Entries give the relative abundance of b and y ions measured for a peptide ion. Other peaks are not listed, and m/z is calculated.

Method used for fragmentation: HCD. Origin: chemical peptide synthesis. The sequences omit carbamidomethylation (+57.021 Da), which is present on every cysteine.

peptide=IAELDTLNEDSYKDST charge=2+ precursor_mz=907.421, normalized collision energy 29
Mz = 120.066 | relInt = 4 | label = y1
Mz = 185.128 | relInt = 89 | label = b2
Mz = 207.098 | relInt = 5 | label = y2
Mz = 314.171 | relInt = 100 | label = b3
Mz = 322.124 | relInt = 1 | label = y3
Mz = 427.255 | relInt = 12 | label = b4
Mz = 450.219 | relInt = 43 | label = y4
Mz = 542.282 | relInt = 11 | label = b5
Mz = 613.283 | relInt = 15 | label = y5
Mz = 643.330 | relInt = 13 | label = b6
Mz = 694.297 | relInt = 1 | label = y12++
Mz = 700.315 | relInt = 18 | label = y6
Mz = 750.839 | relInt = 1 | label = y13++
Mz = 756.414 | relInt = 4 | label = b7
Mz = 804.375 | relInt = 1 | label = b14++
Mz = 815.342 | relInt = 18 | label = y7
Mz = 847.891 | relInt = 1 | label = b15++
Mz = 850.878 | relInt = 1 | label = y15++
Mz = 870.457 | relInt = 2 | label = b8
Mz = 944.384 | relInt = 12 | label = y8
Mz = 999.499 | relInt = 2 | label = b9
Mz = 1058.427 | relInt = 34 | label = y9
Mz = 1114.526 | relInt = 1 | label = b10
Mz = 1171.511 | relInt = 17 | label = y10
Mz = 1201.558 | relInt = 1 | label = b11
Mz = 1272.559 | relInt = 21 | label = y11
Mz = 1364.622 | relInt = 1 | label = b12
Mz = 1387.586 | relInt = 29 | label = y12
Mz = 1500.670 | relInt = 14 | label = y13
Mz = 1607.744 | relInt = 2 | label = b14
Mz = 1629.713 | relInt = 7 | label = y14
Mz = 1700.750 | relInt = 5 | label = y15

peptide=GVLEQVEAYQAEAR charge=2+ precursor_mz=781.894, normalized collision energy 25
Mz = 157.097 | relInt = 6 | label = b2
Mz = 175.119 | relInt = 5 | label = y1
Mz = 246.156 | relInt = 12 | label = y2
Mz = 270.181 | relInt = 21 | label = b3
Mz = 375.199 | relInt = 9 | label = y3
Mz = 399.224 | relInt = 16 | label = b4
Mz = 446.236 | relInt = 17 | label = y4
Mz = 518.757 | relInt = 1 | label = y9++
Mz = 527.282 | relInt = 14 | label = b5
Mz = 574.294 | relInt = 25 | label = y5
Mz = 582.786 | relInt = 7 | label = y10++
Mz = 626.351 | relInt = 23 | label = b6
Mz = 647.307 | relInt = 5 | label = y11++
Mz = 703.849 | relInt = 11 | label = y12++
Mz = 737.358 | relInt = 39 | label = y6
Mz = 753.383 | relInt = 1 | label = y13++
Mz = 755.393 | relInt = 7 | label = b7
Mz = 808.395 | relInt = 42 | label = y7
Mz = 826.430 | relInt = 10 | label = b8
Mz = 937.437 | relInt = 100 | label = y8
Mz = 989.494 | relInt = 6 | label = b9
Mz = 1036.506 | relInt = 51 | label = y9
Mz = 1117.552 | relInt = 3 | label = b10
Mz = 1164.564 | relInt = 37 | label = y10
Mz = 1188.589 | relInt = 2 | label = b11
Mz = 1293.607 | relInt = 16 | label = y11
Mz = 1317.632 | relInt = 1 | label = b12
Mz = 1388.669 | relInt = 1 | label = b13
Mz = 1406.691 | relInt = 3 | label = y12

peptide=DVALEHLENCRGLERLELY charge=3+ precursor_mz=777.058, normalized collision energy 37
Mz = 182.081 | relInt = 84 | label = y1
Mz = 215.103 | relInt = 100 | label = b2
Mz = 286.140 | relInt = 61 | label = b3
Mz = 295.165 | relInt = 15 | label = y2
Mz = 693.393 | relInt = 53 | label = y5
Mz = 711.862 | relInt = 32 | label = y11++
Mz = 832.925 | relInt = 36 | label = y13++
Mz = 901.454 | relInt = 68 | label = y14++
Mz = 965.976 | relInt = 51 | label = y15++
Mz = 1022.518 | relInt = 38 | label = y16++
Mz = 1058.036 | relInt = 36 | label = y17++
Mz = 1107.570 | relInt = 21 | label = y18++

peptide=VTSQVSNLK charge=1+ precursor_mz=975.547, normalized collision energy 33
Mz = 147.113 | relInt = 9 | label = y1
Mz = 201.123 | relInt = 14 | label = b2
Mz = 260.197 | relInt = 10 | label = y2
Mz = 374.240 | relInt = 23 | label = y3
Mz = 416.214 | relInt = 50 | label = b4
Mz = 461.272 | relInt = 100 | label = y4
Mz = 515.282 | relInt = 38 | label = b5
Mz = 560.340 | relInt = 38 | label = y5
Mz = 602.314 | relInt = 15 | label = b6
Mz = 775.431 | relInt = 29 | label = y7
Mz = 829.441 | relInt = 29 | label = b8
Mz = 876.479 | relInt = 19 | label = y8

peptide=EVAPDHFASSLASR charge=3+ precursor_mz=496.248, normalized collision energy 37
Mz = 175.119 | relInt = 25 | label = y1
Mz = 223.640 | relInt = 2 | label = y4++
Mz = 229.118 | relInt = 11 | label = b2
Mz = 262.151 | relInt = 17 | label = y2
Mz = 333.188 | relInt = 67 | label = y3
Mz = 446.272 | relInt = 28 | label = y4
Mz = 488.254 | relInt = 40 | label = y9++
Mz = 533.304 | relInt = 32 | label = y5
Mz = 545.767 | relInt = 8 | label = y10++
Mz = 594.294 | relInt = 18 | label = y11++
Mz = 620.336 | relInt = 59 | label = y6
Mz = 629.812 | relInt = 13 | label = y12++
Mz = 691.373 | relInt = 100 | label = y7
Mz = 838.442 | relInt = 87 | label = y8
Mz = 975.501 | relInt = 17 | label = y9
Mz = 1090.528 | relInt = 12 | label = y10
Mz = 1187.580 | relInt = 1 | label = y11

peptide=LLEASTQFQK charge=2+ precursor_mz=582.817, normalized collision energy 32
Mz = 147.113 | relInt = 28 | label = y1
Mz = 227.175 | relInt = 67 | label = b2
Mz = 275.171 | relInt = 17 | label = y2
Mz = 356.218 | relInt = 12 | label = b3
Mz = 422.240 | relInt = 31 | label = y3
Mz = 526.275 | relInt = 6 | label = y9++
Mz = 550.298 | relInt = 9 | label = y4
Mz = 651.346 | relInt = 20 | label = y5
Mz = 738.378 | relInt = 41 | label = y6
Mz = 809.415 | relInt = 63 | label = y7
Mz = 938.458 | relInt = 100 | label = y8
Mz = 1051.542 | relInt = 19 | label = y9

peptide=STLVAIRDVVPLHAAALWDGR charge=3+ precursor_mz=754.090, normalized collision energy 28
Mz = 175.119 | relInt = 16 | label = y1
Mz = 189.087 | relInt = 10 | label = b2
Mz = 232.140 | relInt = 84 | label = y2
Mz = 302.171 | relInt = 9 | label = b3
Mz = 347.167 | relInt = 5 | label = y3
Mz = 428.748 | relInt = 6 | label = b8++
Mz = 478.282 | relInt = 11 | label = b9++
Mz = 498.754 | relInt = 100 | label = y9++
Mz = 527.816 | relInt = 8 | label = b10++
Mz = 533.247 | relInt = 24 | label = y4
Mz = 576.343 | relInt = 11 | label = b11++
Mz = 603.823 | relInt = 88 | label = y11++
Mz = 646.331 | relInt = 25 | label = y5
Mz = 701.414 | relInt = 68 | label = b13++
Mz = 702.891 | relInt = 10 | label = y13++
Mz = 717.368 | relInt = 41 | label = y6
Mz = 736.933 | relInt = 65 | label = b14++
Mz = 772.451 | relInt = 38 | label = b15++
Mz = 788.405 | relInt = 78 | label = y7
Mz = 807.970 | relInt = 38 | label = b16++
Mz = 856.489 | relInt = 21 | label = b8
Mz = 859.442 | relInt = 89 | label = y8
Mz = 864.512 | relInt = 16 | label = b17++
Mz = 930.516 | relInt = 18 | label = y17++
Mz = 955.557 | relInt = 22 | label = b9
Mz = 980.050 | relInt = 39 | label = y18++
Mz = 996.501 | relInt = 32 | label = y9
Mz = 1015.065 | relInt = 32 | label = b19++
Mz = 1054.625 | relInt = 81 | label = b10
Mz = 1206.638 | relInt = 22 | label = y11
Mz = 1264.762 | relInt = 54 | label = b12

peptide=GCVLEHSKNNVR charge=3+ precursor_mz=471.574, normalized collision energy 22
Mz = 175.119 | relInt = 1 | label = y1
Mz = 218.059 | relInt = 21 | label = b2
Mz = 274.187 | relInt = 1 | label = y2
Mz = 315.688 | relInt = 1 | label = y5++
Mz = 317.128 | relInt = 7 | label = b3
Mz = 359.204 | relInt = 2 | label = y6++
Mz = 388.230 | relInt = 1 | label = y3
Mz = 427.733 | relInt = 6 | label = y7++
Mz = 430.212 | relInt = 1 | label = b4
Mz = 456.224 | relInt = 1 | label = b8++
Mz = 492.254 | relInt = 11 | label = y8++
Mz = 502.273 | relInt = 2 | label = y4
Mz = 513.245 | relInt = 1 | label = b9++
Mz = 548.797 | relInt = 56 | label = y9++
Mz = 559.254 | relInt = 1 | label = b5
Mz = 598.331 | relInt = 100 | label = y10++
Mz = 630.368 | relInt = 1 | label = y5
Mz = 678.346 | relInt = 1 | label = y11++
Mz = 696.313 | relInt = 1 | label = b6
Mz = 717.400 | relInt = 1 | label = y6
Mz = 783.345 | relInt = 1 | label = b7
Mz = 854.459 | relInt = 1 | label = y7
Mz = 983.502 | relInt = 1 | label = y8

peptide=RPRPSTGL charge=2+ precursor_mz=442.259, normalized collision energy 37
Mz = 132.102 | relInt = 34 | label = y1
Mz = 189.123 | relInt = 39 | label = y2
Mz = 254.161 | relInt = 25 | label = b2
Mz = 290.171 | relInt = 7 | label = y3
Mz = 297.677 | relInt = 3 | label = b5++
Mz = 376.712 | relInt = 10 | label = b7++
Mz = 377.203 | relInt = 57 | label = y4
Mz = 474.256 | relInt = 16 | label = y5
Mz = 630.357 | relInt = 9 | label = y6
Mz = 727.410 | relInt = 100 | label = y7

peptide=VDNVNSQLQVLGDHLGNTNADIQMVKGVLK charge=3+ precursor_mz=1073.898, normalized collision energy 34
Mz = 147.113 | relInt = 7 | label = y1
Mz = 215.103 | relInt = 30 | label = b2
Mz = 260.197 | relInt = 10 | label = y2
Mz = 329.146 | relInt = 100 | label = b3
Mz = 359.265 | relInt = 3 | label = y3
Mz = 416.287 | relInt = 40 | label = y4
Mz = 428.214 | relInt = 20 | label = b4
Mz = 542.257 | relInt = 8 | label = b5
Mz = 544.382 | relInt = 35 | label = y5
Mz = 629.289 | relInt = 5 | label = b6
Mz = 643.450 | relInt = 13 | label = y6
Mz = 774.491 | relInt = 13 | label = y7
Mz = 845.431 | relInt = 4 | label = b16++
Mz = 870.432 | relInt = 4 | label = b8
Mz = 902.549 | relInt = 11 | label = y8
Mz = 919.501 | relInt = 15 | label = y17++
Mz = 998.490 | relInt = 6 | label = b9
Mz = 1005.525 | relInt = 16 | label = y19++
Mz = 1015.633 | relInt = 17 | label = y9
Mz = 1062.068 | relInt = 14 | label = y20++
Mz = 1111.602 | relInt = 15 | label = y21++
Mz = 1130.660 | relInt = 7 | label = y10
Mz = 1175.631 | relInt = 11 | label = y22++
Mz = 1201.697 | relInt = 7 | label = y11
Mz = 1232.173 | relInt = 17 | label = y23++
Mz = 1267.664 | relInt = 5 | label = b12
Mz = 1296.202 | relInt = 4 | label = y24++
Mz = 1315.740 | relInt = 9 | label = y12
Mz = 1339.718 | relInt = 9 | label = y25++
Mz = 1396.740 | relInt = 18 | label = y26++
Mz = 1416.788 | relInt = 6 | label = y13
Mz = 1587.852 | relInt = 19 | label = y15
Mz = 1700.936 | relInt = 4 | label = y16

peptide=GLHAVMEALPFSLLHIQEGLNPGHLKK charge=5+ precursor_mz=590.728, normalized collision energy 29
Mz = 130.102 | relInt = 1 | label = y3+++
Mz = 147.113 | relInt = 5 | label = y1
Mz = 171.113 | relInt = 1 | label = b2
Mz = 263.179 | relInt = 1 | label = y4++
Mz = 275.208 | relInt = 3 | label = y2
Mz = 308.172 | relInt = 5 | label = b3
Mz = 340.216 | relInt = 9 | label = y6++
Mz = 369.684 | relInt = 3 | label = b7++
Mz = 379.209 | relInt = 8 | label = b4
Mz = 388.292 | relInt = 3 | label = y3
Mz = 397.238 | relInt = 3 | label = y7++
Mz = 405.202 | relInt = 14 | label = b8++
Mz = 461.744 | relInt = 4 | label = b9++
Mz = 478.277 | relInt = 11 | label = b5
Mz = 482.290 | relInt = 3 | label = y9++
Mz = 490.944 | relInt = 1 | label = y13+++
Mz = 510.271 | relInt = 1 | label = b10++
Mz = 525.351 | relInt = 2 | label = y4
Mz = 528.639 | relInt = 1 | label = y14+++
Mz = 546.812 | relInt = 1 | label = y10++
Mz = 566.333 | relInt = 1 | label = y15+++
Mz = 582.372 | relInt = 1 | label = y5
Mz = 595.344 | relInt = 11 | label = y16+++
Mz = 609.318 | relInt = 5 | label = b6
Mz = 610.841 | relInt = 3 | label = y11++
Mz = 644.367 | relInt = 11 | label = y17+++
Mz = 667.383 | relInt = 5 | label = y12++
Mz = 676.718 | relInt = 100 | label = y18+++
Mz = 679.425 | relInt = 12 | label = y6
Mz = 714.413 | relInt = 2 | label = y19+++
Mz = 735.912 | relInt = 8 | label = y13++
Mz = 738.360 | relInt = 14 | label = b7
Mz = 792.454 | relInt = 5 | label = y14++
Mz = 793.468 | relInt = 7 | label = y7
Mz = 809.397 | relInt = 52 | label = b8
Mz = 848.996 | relInt = 2 | label = y15++
Mz = 892.513 | relInt = 18 | label = y16++
Mz = 922.482 | relInt = 11 | label = b9
Mz = 963.573 | relInt = 2 | label = y9
Mz = 966.047 | relInt = 9 | label = y17++
Mz = 1092.616 | relInt = 2 | label = y10
Mz = 1220.675 | relInt = 2 | label = y11
Mz = 1236.675 | relInt = 1 | label = y22++
Mz = 1333.759 | relInt = 1 | label = y12